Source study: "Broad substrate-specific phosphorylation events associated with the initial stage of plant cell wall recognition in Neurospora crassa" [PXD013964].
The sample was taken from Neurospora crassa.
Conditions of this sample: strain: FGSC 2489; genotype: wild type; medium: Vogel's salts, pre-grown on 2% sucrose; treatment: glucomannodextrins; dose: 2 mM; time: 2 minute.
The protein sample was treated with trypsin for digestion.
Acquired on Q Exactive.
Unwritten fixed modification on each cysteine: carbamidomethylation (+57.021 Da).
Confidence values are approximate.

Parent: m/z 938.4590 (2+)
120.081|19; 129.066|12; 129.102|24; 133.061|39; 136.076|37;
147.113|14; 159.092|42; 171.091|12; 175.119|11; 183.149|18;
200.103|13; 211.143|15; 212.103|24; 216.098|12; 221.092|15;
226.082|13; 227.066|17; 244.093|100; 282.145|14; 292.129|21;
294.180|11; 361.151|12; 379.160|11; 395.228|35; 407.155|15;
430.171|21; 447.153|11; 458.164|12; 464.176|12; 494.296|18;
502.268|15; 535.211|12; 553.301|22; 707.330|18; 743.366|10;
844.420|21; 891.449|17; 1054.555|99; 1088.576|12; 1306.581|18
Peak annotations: 147.113 -> y1+; 294.180 -> y2+; 395.228 -> y3+; 553.301 -> y5+; 844.420 -> y7+; 1054.555 -> y9+; 244.093 -> b2+; 407.155 -> b3+; 464.176 -> b4+; 535.211 -> b5+; 129.102 -> y1-H2O+; 226.082 -> b2-H2O+; 227.066 -> b2-NH3+; 447.153 -> b4-NH3+; 1306.581 -> b12-NH3+; 216.098 -> a2+; 379.160 -> a3+; 129.066 -> GA internal; 183.149 -> IP-CO internal; 211.143 -> IP internal; 221.092 -> YG internal; 292.129 -> QY internal; 502.268 -> PIYQ internal; 120.081 -> imm. F; 136.076 -> imm. Y
Peptide: DQYGASSIPIYQSATFK
Certainty: high, 99%
Alternatives: none
Mods: none
Chemical formula: C85H126N20O28
Calculated mass: 1874.9050 Da
Mass error: -0.9 ppm
Share of listed intensity explained: 68%
Bond coverage: 10 of 16
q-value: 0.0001
Protein match: Cystathionine beta-lyase (met-2, Q1K8G0)